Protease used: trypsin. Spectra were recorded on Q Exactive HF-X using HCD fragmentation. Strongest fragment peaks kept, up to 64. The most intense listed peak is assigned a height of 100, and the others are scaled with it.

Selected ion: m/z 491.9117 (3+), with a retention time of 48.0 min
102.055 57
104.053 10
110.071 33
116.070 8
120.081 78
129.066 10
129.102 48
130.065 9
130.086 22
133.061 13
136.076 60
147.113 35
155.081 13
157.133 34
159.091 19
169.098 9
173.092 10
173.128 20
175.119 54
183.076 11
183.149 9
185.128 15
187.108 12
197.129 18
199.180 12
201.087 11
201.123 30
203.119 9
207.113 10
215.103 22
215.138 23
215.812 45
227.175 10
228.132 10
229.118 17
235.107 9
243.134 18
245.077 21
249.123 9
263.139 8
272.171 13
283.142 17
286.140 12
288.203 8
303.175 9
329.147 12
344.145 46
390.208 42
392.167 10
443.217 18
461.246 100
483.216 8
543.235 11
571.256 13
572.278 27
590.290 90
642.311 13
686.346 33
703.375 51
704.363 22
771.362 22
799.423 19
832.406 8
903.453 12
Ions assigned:
| m/z | ion |
|---|---|
| 102.055 | immonium E |
| 175.119 | y1 |
| 187.108 | a2 |
| 215.103 | b2 |
| 303.175 | y2 |
| 329.147 | QAE internal |
| 344.145 | b3 |
| 390.208 | y3 |
| 443.217 | b4 |
| 461.246 | y4 |
| 572.278 | y5-18 |
| 590.290 | y5 |
| 642.311 | b6 |
| 686.346 | y6-17 |
| 703.375 | y6 |
| 903.453 | y8 |
Peptide candidates:
1) VDEVQAELEASQR - secure
Mods: none; Chemical formula: C60H100N18O25; Precursor mass error: +1.7 ppm; Backbone bonds with an ion: 11 of 12; Precursor neutral mass: 1472.713 Da; Residues whose order the peaks leave open: V1-D2